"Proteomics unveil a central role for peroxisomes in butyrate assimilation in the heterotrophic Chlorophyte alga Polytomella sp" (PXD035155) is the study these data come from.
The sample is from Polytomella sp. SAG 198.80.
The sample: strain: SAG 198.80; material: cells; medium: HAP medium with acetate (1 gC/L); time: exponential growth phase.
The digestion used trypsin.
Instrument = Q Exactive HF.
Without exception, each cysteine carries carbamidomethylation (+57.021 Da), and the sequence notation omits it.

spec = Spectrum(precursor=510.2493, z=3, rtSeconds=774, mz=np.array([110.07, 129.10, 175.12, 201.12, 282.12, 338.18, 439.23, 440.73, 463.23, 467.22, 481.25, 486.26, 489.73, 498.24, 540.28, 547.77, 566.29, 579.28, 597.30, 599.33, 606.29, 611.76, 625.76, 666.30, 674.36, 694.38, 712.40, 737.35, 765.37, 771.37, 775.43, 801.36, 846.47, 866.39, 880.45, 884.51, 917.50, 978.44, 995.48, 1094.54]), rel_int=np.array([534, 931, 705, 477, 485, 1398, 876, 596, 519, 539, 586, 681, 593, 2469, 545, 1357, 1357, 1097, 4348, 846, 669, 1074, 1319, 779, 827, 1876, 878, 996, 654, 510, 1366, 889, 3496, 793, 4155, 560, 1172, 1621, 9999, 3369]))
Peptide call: DKEILEGM(+15.99)GTTYR
Confidence: confident, 99%
Elemental formula: C64H105N17O24S | Monoisotopic mass: 1527.7239 Da | Matched intensity: 20% | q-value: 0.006 | Protein: LysM domain-containing protein (PPAR00522_LOCUS1652, A0A7S0UNS3) | Position in protein: 100-112 | Order not shown by the fragments: D1-I4, L5-E6, G7-M8
Assigned peaks: 175.12 [y1]; 338.18 [y2]; 439.23 [y3]; 486.26 [b4]; 540.28 [y4]; 579.28 [y5-H2O]; 597.30 [y5]; 737.35 [y7-CH4SO]; 801.36 [y7]